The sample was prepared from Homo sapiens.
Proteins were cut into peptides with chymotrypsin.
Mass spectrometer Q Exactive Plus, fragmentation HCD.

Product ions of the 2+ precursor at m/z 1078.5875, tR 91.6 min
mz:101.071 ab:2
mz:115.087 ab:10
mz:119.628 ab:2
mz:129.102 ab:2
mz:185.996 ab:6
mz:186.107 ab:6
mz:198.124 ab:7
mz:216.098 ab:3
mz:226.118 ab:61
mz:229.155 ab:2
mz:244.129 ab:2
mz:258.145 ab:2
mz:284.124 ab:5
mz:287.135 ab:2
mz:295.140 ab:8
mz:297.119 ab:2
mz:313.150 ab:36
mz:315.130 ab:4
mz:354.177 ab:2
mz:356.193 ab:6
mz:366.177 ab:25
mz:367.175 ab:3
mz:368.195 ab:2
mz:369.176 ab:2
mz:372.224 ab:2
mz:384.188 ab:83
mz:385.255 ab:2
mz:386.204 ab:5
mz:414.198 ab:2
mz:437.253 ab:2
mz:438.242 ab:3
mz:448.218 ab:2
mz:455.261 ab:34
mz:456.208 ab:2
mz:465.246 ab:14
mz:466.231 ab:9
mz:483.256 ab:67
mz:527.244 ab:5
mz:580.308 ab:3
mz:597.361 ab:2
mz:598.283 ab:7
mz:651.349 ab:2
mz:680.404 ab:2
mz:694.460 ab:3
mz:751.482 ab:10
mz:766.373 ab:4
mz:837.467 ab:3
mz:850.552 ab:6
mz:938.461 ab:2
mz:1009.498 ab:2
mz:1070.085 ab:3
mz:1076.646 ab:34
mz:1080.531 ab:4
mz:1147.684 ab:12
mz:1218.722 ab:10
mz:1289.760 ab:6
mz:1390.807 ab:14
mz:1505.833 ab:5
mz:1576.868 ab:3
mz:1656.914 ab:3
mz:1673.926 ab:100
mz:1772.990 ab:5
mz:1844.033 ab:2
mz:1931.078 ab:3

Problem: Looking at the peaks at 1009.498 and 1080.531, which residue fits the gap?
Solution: Measured gap 71.033 versus residue mass 71.037: a match to alanine (A).

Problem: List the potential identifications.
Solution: PQSAVPADTAAAPEVGPVLRPL (confidence 99%)

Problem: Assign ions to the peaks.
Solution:
m/z 229.155: y2
m/z 385.255: y3
m/z 694.460: y6
m/z 751.482: y7
m/z 850.552: y8
m/z 1076.646: y10
m/z 1147.684: y11
m/z 1218.722: y12
m/z 1289.760: y13
m/z 1390.807: y14
m/z 1505.833: y15
m/z 1576.868: y16
m/z 1673.926: y17
m/z 837.467: y17^2+
m/z 1772.990: y18
m/z 1844.033: y19
m/z 226.118: b2
m/z 313.150: b3
m/z 384.188: b4
m/z 483.256: b5
m/z 580.308: b6
m/z 651.349: b7
m/z 766.373: b8
m/z 938.461: b10
m/z 1009.498: b11
m/z 1080.531: b12
m/z 295.140: b3-H2O
m/z 366.177: b4-H2O
m/z 465.246: b5-H2O
m/z 466.231: b5-NH3
m/z 198.124: a2
m/z 356.193: a4
m/z 455.261: a5
m/z 1070.085: precursor-NH3^2+
m/z 216.098: int(QS)
m/z 244.129: int(TAA)
m/z 258.145: int(SAV)
m/z 284.124: int(PAD)
m/z 287.135: int(QSA)
m/z 369.176: int(AAPE)
m/z 386.204: int(QSAV)
m/z 456.208: int(PADTA)
m/z 527.244: int(PADTAA)
m/z 101.071: immonium Q

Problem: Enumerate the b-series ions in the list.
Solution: b2, b3, b4, b5, b6, b7, b8, b10, b11 and b12.

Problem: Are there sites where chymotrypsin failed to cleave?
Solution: The count is 1, after L19.

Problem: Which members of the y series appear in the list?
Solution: y2, y3, y6, y7, y8, y10, y11, y12, y13, y14, y15, y16, y17, y18 and y19.